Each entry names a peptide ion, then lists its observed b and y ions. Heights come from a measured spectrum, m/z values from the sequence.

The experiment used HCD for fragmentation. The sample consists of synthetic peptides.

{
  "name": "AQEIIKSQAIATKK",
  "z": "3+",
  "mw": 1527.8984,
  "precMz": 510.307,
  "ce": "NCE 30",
  "m_z": [147.113, 200.103, 275.208, 280.692, 329.146, 376.255, 423.756, 442.230, 447.293, 487.803, 544.345, 555.314, 560.377, 600.887, 631.414, 665.409, 683.409, 729.438, 759.472, 770.441, 846.504, 969.536, 974.599, 1087.683],
  "h": [0.080, 0.360, 0.040, 0.010, 0.120, 0.040, 0.020, 0.020, 0.110, 0.150, 0.240, 0.010, 0.060, 0.270, 0.070, 1.000, 0.010, 0.030, 0.030, 0.020, 0.150, 0.020, 0.070, 0.020],
  "assignment": ["y1", "b2", "y2", "y5(2+)", "b3", "y3", "y8(2+)", "b4", "y4", "y9(2+)", "y10(2+)", "b5", "y5", "y11(2+)", "y6", "y12(2+)", "b6", "y13(2+)", "y7", "b7", "y8", "b9", "y9", "y10"]
}

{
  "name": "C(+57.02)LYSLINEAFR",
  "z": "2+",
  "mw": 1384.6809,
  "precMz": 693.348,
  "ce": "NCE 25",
  "m_z": [175.119, 274.122, 322.187, 393.224, 437.185, 522.267, 524.217, 556.790, 636.310, 637.301, 749.394, 750.385, 862.478, 949.510, 993.471, 1112.573, 1225.658],
  "h": [0.050, 0.810, 0.070, 0.080, 0.360, 0.060, 0.110, 0.040, 0.390, 0.150, 0.580, 0.210, 0.260, 0.740, 0.010, 1.000, 0.030],
  "assignment": ["y1", "b2", "y2", "y3", "b3", "y4", "b4", "y9(2+)", "y5", "b5", "y6", "b6", "y7", "y8", "b8", "y9", "y10"]
}

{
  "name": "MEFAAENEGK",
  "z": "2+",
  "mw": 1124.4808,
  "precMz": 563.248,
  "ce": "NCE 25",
  "m_z": [147.113, 204.134, 261.090, 408.159, 433.206, 447.220, 479.196, 576.262, 647.299, 718.337, 865.405, 994.448],
  "h": [0.080, 0.030, 0.740, 0.140, 0.150, 0.060, 0.030, 0.150, 0.420, 0.460, 1.000, 0.180],
  "assignment": ["y1", "y2", "b2", "b3", "y8(2+)", "y4", "b4", "y5", "y6", "y7", "y8", "y9"]
}

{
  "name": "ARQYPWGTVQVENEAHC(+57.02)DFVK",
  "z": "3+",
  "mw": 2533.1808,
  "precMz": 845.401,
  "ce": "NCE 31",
  "m_z": [147.113, 246.181, 308.664, 356.204, 393.250, 401.703, 403.187, 430.214, 438.705, 480.738, 508.277, 519.267, 530.272, 560.248, 594.301, 624.769, 643.836, 668.307, 674.304, 787.867, 802.399, 805.366, 829.900, 859.421, 876.403, 960.469, 1005.446, 1008.468, 1059.537, 1071.477, 1119.489, 1145.011, 1187.596, 1194.545, 1248.531, 1286.664, 1347.600, 1415.707, 1475.658, 1729.829],
  "h": [0.909, 0.318, 0.091, 0.182, 0.273, 0.091, 0.227, 0.136, 0.136, 0.682, 0.182, 0.909, 0.318, 0.182, 0.318, 0.091, 0.136, 0.636, 0.318, 0.091, 0.545, 0.636, 0.091, 0.455, 0.636, 1.000, 0.318, 0.182, 0.909, 0.500, 0.636, 0.364, 0.773, 0.227, 0.864, 0.273, 0.636, 0.227, 0.227, 0.091],
  "assignment": ["y1", "y2", "b5(2+)", "b3", "y3", "b6(2+)", "y6(2+)", "b7(2+)", "y7(2+)", "b8(2+)", "y4", "b4", "b9(2+)", "y9(2+)", "b10(2+)", "y10(2+)", "b11(2+)", "y5", "y11(2+)", "y13(2+)", "b6", "y6", "b14(2+)", "b7", "y7", "b8", "y8", "y17(2+)", "b9", "b18(2+)", "y9", "b19(2+)", "b10", "b20(2+)", "y10", "b11", "y11", "b12", "y12", "b15"]
}

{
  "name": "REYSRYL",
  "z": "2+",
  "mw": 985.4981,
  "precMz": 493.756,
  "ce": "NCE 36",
  "m_z": [132.102, 286.151, 295.165, 346.677, 428.209, 449.214, 451.266, 536.246, 538.298, 701.362, 830.404],
  "h": [0.270, 0.236, 0.371, 1.000, 0.180, 0.382, 0.056, 0.540, 0.202, 0.787, 0.719],
  "assignment": ["y1", "b2", "y2", "b5(2+)", "b6(2+)", "b3", "y3", "b4", "y4", "y5", "y6"]
}

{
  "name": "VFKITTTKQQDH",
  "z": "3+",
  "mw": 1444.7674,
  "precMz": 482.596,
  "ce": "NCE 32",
  "m_z": [156.077, 247.144, 271.104, 328.162, 378.685, 399.162, 429.209, 479.733, 488.323, 536.275, 600.323, 655.316, 673.857, 756.363, 857.411, 958.459, 1071.543],
  "h": [1.000, 0.130, 0.190, 0.050, 0.080, 0.090, 0.130, 0.490, 0.060, 0.470, 0.730, 0.260, 0.370, 0.340, 0.320, 0.660, 0.280],
  "assignment": ["y1", "b2", "y2", "y5(2+)", "y6(2+)", "y3", "y7(2+)", "y8(2+)", "b4", "y9(2+)", "y10(2+)", "y5", "y11(2+)", "y6", "y7", "y8", "y9"]
}

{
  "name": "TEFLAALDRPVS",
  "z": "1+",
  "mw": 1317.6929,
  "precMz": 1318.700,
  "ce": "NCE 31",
  "m_z": [231.098, 302.171, 378.166, 458.272, 491.250, 562.287, 573.299, 633.324, 686.383, 746.408, 757.420, 828.457, 861.435, 1017.536, 1088.610, 1213.658, 1217.652],
  "h": [0.050, 0.100, 0.140, 1.000, 0.060, 0.110, 0.050, 0.160, 0.040, 0.040, 0.040, 0.060, 0.020, 0.410, 0.280, 0.240, 0.020],
  "assignment": ["b2", "y3", "b3", "y4", "b4", "b5", "y5", "b6", "y6", "b7", "y7", "y8", "b8", "b9", "y10", "b11", "y11"]
}

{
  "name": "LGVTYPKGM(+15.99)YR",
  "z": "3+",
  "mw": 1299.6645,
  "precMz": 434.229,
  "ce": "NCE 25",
  "m_z": [171.113, 270.181, 335.671, 384.197, 465.729, 516.253, 534.292, 542.239, 565.787, 594.298, 670.334, 767.387, 930.450],
  "h": [0.070, 0.010, 0.010, 0.230, 0.130, 0.250, 0.010, 0.030, 0.200, 1.000, 0.020, 0.160, 0.020],
  "assignment": ["b2", "b3", "y5(2+)", "y6(2+)", "y7(2+)", "y8(2+)", "b5", "y4", "y9(2+)", "y10(2+)", "y5", "y6", "y7"]
}

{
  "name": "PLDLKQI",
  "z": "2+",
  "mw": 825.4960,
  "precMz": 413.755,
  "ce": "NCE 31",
  "m_z": [132.102, 211.144, 260.160, 326.171, 348.208, 388.255, 439.255, 501.340, 567.350, 616.366, 695.409, 729.451],
  "h": [0.220, 0.370, 0.150, 1.000, 0.080, 0.280, 0.320, 0.110, 0.230, 0.240, 0.050, 0.180],
  "assignment": ["y1", "b2", "y2", "b3", "b6(2+)", "y3", "b4", "y4", "b5", "y5", "b6", "y6"]
}

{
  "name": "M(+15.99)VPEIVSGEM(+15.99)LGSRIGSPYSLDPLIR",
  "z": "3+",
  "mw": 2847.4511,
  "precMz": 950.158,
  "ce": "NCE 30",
  "m_z": [175.119, 247.111, 344.164, 473.206, 498.340, 537.303, 586.291, 685.359, 787.438, 813.483, 815.949, 872.491, 946.009, 1010.530, 1039.041, 1073.599, 1082.557, 1132.091, 1188.633, 1217.652, 1253.155, 1301.681],
  "h": [0.070, 0.280, 0.020, 0.040, 1.000, 0.030, 0.060, 0.040, 0.020, 0.020, 0.060, 0.050, 0.020, 0.030, 0.130, 0.070, 0.340, 0.250, 0.140, 0.030, 0.050, 0.570],
  "assignment": ["y1", "b2", "b3", "b4", "y4", "y9(2+)", "b5", "b6", "y14(2+)", "y7", "y15(2+)", "y16(2+)", "y17(2+)", "y18(2+)", "y19(2+)", "y9", "y20(2+)", "y21(2+)", "y22(2+)", "y11", "y23(2+)", "y24(2+)"]
}

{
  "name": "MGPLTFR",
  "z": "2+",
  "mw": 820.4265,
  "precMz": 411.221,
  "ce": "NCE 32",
  "m_z": [175.119, 189.069, 286.122, 317.190, 322.187, 345.700, 423.235, 536.319, 633.372, 690.393],
  "h": [0.360, 0.100, 0.090, 0.540, 1.000, 0.030, 0.800, 0.680, 0.420, 1.000],
  "assignment": ["y1", "b2", "b3", "y5(2+)", "y2", "y6(2+)", "y3", "y4", "y5", "y6"]
}